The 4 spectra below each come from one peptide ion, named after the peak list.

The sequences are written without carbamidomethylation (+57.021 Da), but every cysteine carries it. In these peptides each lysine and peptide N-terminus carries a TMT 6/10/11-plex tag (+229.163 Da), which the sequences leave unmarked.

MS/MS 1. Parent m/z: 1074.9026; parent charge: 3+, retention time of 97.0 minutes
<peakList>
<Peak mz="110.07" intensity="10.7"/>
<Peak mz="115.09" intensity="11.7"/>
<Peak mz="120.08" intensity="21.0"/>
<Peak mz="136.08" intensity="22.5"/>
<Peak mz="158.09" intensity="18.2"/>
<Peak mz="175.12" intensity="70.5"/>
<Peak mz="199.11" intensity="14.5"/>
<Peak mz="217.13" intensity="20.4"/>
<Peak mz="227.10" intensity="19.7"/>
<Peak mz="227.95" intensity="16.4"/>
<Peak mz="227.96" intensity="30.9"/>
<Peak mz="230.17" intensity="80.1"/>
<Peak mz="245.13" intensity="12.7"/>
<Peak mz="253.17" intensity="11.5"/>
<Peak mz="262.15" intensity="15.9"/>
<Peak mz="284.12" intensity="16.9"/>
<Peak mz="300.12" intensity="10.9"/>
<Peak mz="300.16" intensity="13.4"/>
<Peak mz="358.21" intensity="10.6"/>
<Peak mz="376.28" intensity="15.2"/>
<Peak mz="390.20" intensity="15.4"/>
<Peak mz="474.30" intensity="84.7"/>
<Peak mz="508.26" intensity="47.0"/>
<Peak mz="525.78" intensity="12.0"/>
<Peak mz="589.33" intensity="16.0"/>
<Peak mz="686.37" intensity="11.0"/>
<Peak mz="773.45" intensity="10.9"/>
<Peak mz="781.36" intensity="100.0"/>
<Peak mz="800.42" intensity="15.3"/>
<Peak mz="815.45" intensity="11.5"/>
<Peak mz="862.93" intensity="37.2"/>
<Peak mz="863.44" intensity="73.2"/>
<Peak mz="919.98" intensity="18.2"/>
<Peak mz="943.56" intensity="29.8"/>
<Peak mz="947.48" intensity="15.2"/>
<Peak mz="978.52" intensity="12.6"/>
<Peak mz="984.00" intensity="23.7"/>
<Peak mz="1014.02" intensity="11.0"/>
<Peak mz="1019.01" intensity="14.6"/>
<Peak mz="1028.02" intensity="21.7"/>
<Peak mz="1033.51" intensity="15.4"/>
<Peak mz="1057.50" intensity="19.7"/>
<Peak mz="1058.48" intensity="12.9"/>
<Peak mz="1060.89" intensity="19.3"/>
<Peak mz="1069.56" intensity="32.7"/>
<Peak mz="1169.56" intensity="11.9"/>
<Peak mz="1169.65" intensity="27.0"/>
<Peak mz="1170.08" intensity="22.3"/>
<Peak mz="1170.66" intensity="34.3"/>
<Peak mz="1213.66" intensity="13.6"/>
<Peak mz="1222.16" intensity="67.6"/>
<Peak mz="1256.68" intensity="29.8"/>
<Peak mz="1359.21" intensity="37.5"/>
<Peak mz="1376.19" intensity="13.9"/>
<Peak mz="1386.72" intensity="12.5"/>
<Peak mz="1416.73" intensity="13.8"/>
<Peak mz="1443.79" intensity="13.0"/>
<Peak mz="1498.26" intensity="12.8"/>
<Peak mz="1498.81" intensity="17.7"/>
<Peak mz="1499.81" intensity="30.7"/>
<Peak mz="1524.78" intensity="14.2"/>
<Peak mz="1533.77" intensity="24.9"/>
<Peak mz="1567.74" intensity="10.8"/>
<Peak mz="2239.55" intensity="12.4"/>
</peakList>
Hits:
* YDGTDLRPFITTDIESPEGIAIDVISR, probability 90%
PTMs: only the fixed ones
Molecular formula: C140[13C]4H229N34[15N]O48
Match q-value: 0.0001
Stretches of unproven order: Y1-D2, G3-D5, L6-R7, P8-D13, I14-E15, P17-E18, G19-I20, A21-I22, V24-I25
Annotation:
| m/z | ion |
|---|---|
| 120.08 | imm(F) |
| 136.08 | imm(Y) |
| 158.09 | y1-17 |
| 175.12 | y1 |
| 199.11 | int. PE-28 |
| 227.10 | int. PE |
| 230.17 | cleaved tag |
| 245.13 | y2-17 |
| 262.15 | y2 |
| 284.12 | int. PEG |
| 300.16 | int. EGI |
| 358.21 | y3-17 |
| 474.30 | y4 |
| 508.26 | b2 |
| 525.78 | b7^2 |
| 589.33 | y5 |
| 773.45 | y7 |
| 781.36 | b5 |
| 862.93 | b13^2 |
| 863.44 | b13^2 isotope |
| 943.56 | y9 |
| 984.00 | b15^2 |
| 1019.01 | b16-17^2 |
| 1033.51 | b7-17 |
| 1169.65 | y11 |
| 1170.66 | y11 isotope |
| 1256.68 | y12 |
| 1498.81 | y14 |
| 1499.81 | y14 isotope |
| 1524.78 | b26^2 |

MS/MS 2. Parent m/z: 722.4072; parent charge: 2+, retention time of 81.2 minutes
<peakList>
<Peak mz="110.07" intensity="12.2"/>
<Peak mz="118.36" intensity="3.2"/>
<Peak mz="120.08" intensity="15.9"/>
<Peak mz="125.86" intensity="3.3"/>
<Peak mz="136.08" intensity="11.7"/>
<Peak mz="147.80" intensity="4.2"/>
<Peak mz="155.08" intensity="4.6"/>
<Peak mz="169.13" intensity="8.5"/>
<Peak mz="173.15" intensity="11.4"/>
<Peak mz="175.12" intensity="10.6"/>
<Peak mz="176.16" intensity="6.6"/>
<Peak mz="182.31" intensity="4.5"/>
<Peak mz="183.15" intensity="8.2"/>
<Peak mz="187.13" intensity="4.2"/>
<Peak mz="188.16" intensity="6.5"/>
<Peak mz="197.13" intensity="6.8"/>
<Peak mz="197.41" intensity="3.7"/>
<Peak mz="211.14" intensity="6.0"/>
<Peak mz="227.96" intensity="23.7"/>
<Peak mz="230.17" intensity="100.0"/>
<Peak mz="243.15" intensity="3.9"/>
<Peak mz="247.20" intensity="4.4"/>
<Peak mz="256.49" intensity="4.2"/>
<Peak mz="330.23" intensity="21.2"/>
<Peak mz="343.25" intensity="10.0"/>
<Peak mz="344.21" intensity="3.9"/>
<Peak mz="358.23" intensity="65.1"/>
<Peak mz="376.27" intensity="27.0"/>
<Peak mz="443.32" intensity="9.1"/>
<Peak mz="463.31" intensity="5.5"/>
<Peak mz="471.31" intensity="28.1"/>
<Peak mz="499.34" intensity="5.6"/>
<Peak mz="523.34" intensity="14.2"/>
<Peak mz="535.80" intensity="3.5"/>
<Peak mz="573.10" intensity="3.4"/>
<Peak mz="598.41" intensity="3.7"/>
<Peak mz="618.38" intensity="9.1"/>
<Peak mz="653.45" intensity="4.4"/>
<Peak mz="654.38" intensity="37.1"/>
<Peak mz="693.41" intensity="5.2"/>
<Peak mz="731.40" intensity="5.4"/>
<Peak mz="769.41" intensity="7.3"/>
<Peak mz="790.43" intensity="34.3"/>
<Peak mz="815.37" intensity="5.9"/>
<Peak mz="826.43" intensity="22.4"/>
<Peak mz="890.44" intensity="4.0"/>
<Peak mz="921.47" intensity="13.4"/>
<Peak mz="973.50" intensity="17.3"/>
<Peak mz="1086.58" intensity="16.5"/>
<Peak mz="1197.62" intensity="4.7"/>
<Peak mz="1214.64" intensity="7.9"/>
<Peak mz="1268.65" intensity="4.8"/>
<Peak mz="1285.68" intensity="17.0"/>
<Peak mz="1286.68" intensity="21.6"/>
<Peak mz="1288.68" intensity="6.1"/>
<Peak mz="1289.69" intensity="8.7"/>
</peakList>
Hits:
* QIFGDMFK, probability 99%
PTMs: only the fixed ones
Molecular formula: C62[13C]8H108N12[15N]2O16S
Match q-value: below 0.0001
Stretches of unproven order: none
Annotation:
| m/z | ion |
|---|---|
| 120.08 | imm(F) |
| 230.17 | cleaved tag |
| 330.23 | a1 |
| 358.23 | b1 |
| 376.27 | y1 |
| 443.32 | a2 |
| 471.31 | b2 |
| 523.34 | y2 |
| 618.38 | b3 |
| 654.38 | y3 |
| 769.41 | y4 |
| 790.43 | b5 |
| 826.43 | y5 |
| 921.47 | b6 |
| 973.50 | y6 |
| 1086.58 | y7 |

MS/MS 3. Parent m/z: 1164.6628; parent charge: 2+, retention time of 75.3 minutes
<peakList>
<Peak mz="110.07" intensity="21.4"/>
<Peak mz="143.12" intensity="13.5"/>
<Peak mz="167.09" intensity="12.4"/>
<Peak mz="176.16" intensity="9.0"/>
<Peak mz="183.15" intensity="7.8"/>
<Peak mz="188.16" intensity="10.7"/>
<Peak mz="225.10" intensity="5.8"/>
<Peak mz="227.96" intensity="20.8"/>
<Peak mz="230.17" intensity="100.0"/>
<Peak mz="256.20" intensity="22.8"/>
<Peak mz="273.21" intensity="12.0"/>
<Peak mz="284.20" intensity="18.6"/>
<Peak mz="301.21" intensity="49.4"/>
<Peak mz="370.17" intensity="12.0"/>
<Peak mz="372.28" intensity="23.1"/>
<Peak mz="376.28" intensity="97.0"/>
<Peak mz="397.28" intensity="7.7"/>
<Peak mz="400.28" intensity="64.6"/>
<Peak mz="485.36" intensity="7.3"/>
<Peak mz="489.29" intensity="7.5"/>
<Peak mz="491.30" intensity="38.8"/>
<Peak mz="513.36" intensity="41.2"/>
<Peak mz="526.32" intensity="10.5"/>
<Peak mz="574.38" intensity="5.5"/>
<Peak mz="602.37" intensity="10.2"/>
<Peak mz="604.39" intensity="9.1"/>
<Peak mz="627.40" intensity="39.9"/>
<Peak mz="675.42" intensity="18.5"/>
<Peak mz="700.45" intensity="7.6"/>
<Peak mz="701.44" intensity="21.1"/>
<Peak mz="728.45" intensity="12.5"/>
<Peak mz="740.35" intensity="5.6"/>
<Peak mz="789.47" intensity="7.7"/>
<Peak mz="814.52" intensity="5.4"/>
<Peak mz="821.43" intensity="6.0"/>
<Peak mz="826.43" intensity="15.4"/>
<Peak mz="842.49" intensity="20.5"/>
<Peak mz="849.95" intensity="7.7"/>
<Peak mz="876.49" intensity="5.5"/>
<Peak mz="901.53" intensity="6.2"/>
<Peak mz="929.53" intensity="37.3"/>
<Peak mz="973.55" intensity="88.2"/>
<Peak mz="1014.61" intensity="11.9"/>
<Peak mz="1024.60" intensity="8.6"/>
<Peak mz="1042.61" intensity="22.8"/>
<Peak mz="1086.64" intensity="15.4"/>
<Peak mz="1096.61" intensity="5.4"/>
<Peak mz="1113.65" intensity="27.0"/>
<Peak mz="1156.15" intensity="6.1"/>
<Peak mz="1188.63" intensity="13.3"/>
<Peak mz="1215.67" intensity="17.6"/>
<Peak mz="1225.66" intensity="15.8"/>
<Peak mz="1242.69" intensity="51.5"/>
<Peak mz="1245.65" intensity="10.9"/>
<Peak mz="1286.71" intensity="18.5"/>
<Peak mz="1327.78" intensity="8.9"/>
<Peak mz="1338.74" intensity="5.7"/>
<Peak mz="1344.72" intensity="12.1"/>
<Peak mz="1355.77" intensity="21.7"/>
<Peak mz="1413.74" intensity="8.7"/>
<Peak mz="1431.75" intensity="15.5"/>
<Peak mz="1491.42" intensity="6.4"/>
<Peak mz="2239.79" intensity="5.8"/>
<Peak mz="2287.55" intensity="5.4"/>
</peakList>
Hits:
* AVLNTNSLAELPSNAIDK, probability 99%
PTMs: only the fixed ones
Molecular formula: C96[13C]8H176N24[15N]2O33
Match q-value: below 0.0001
Stretches of unproven order: none
Annotation:
| m/z | ion |
|---|---|
| 230.17 | cleaved tag |
| 273.21 | a1 |
| 301.21 | b1 |
| 370.17 | int. PSNA |
| 372.28 | a2 |
| 376.28 | y1 |
| 400.28 | b2 |
| 485.36 | a3 |
| 491.30 | y2 |
| 513.36 | b3 |
| 604.39 | y3 |
| 627.40 | b4 |
| 675.42 | y4 |
| 700.45 | a5 |
| 728.45 | b5 |
| 789.47 | y5 |
| 842.49 | b6 |
| 876.49 | y6 |
| 901.53 | a7 |
| 929.53 | b7 |
| 973.55 | y7 |
| 1014.61 | a8 |
| 1024.60 | b8-18 |
| 1042.61 | b8 |
| 1086.64 | y8 |
| 1096.61 | b9-17 |
| 1113.65 | b9 |
| 1156.15 | p-17^2 |
| 1215.67 | y9 |
| 1225.66 | b10-17 |
| 1242.69 | b10 |
| 1286.71 | y10 |
| 1327.78 | a11 |
| 1338.74 | b11-17 |
| 1355.77 | b11 |

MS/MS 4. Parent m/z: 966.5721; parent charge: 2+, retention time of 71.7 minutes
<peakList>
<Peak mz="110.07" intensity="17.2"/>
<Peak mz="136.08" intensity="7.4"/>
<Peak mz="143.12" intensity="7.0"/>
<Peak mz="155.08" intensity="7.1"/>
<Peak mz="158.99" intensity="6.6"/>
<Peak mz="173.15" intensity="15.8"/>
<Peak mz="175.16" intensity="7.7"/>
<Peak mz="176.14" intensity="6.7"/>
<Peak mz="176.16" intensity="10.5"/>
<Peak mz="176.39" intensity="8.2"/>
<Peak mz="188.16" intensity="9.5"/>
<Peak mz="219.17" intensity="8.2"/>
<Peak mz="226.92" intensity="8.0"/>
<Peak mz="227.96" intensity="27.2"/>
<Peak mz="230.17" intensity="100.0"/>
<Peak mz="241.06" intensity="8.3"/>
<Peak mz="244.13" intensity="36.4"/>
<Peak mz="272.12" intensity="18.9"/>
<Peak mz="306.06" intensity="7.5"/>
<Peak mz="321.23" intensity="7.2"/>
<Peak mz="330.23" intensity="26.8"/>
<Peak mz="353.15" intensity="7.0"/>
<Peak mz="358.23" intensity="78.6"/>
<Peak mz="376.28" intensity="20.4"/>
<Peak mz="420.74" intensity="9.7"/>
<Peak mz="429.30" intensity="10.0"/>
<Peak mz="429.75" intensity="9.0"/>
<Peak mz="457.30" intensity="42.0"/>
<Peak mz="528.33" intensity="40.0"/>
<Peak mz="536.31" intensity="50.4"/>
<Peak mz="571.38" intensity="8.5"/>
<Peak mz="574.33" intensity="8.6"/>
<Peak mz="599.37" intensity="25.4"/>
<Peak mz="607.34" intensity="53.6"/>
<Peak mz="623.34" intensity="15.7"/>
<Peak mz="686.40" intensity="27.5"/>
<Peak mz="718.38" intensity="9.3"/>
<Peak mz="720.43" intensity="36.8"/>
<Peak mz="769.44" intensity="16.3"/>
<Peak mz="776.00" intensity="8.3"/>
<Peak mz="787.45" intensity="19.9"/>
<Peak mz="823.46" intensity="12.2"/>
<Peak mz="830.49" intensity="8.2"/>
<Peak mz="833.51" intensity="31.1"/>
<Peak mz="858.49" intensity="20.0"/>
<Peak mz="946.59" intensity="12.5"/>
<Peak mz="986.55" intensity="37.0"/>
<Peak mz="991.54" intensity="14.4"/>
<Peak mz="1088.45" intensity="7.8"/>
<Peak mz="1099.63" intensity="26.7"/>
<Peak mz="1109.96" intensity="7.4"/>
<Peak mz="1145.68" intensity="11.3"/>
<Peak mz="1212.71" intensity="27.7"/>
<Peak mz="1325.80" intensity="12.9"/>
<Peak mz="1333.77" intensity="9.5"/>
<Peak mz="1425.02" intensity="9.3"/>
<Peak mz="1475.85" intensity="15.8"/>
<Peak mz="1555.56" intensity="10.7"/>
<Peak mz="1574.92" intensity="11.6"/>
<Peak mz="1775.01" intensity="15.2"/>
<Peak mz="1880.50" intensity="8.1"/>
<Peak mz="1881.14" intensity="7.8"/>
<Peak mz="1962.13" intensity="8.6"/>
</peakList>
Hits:
* QVAASTAQLLIACK, probability 99%
PTMs: only the fixed ones
Molecular formula: C79[13C]8H152N20[15N]2O24S
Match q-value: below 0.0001
Stretches of unproven order: none
Annotation:
| m/z | ion |
|---|---|
| 230.17 | cleaved tag |
| 330.23 | a1 |
| 358.23 | b1 |
| 376.28 | y1 |
| 429.30 | a2 |
| 457.30 | b2 |
| 528.33 | b3 |
| 536.31 | y2 |
| 571.38 | a4 |
| 599.37 | b4 |
| 607.34 | y3 |
| 686.40 | b5 |
| 720.43 | y4 |
| 769.44 | b6-18 |
| 787.45 | b6 |
| 830.49 | a7 |
| 833.51 | y5 |
| 858.49 | b7 |
| 946.59 | y6 |
| 986.55 | b8 |
| 1099.63 | b9 |
| 1145.68 | y8 |
| 1212.71 | b10 |
| 1325.80 | b11 |
| 1333.77 | y10 |
| 1475.85 | y12 |
| 1574.92 | y13 |

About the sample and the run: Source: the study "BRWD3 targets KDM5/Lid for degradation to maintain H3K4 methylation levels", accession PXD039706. The specimen is from Drosophila melanogaster. Sample conditions: material: embryos; time: 18-24 h after egg laying; extract: anti-HA immunoprecipitation; mixed conditions: BRWD3-HA IP and Oregon-R control IP, 3 replicates each. Proteins were subjected to digestion with trypsin. Fragment spectra were generated by HCD and measured on Orbitrap Fusion.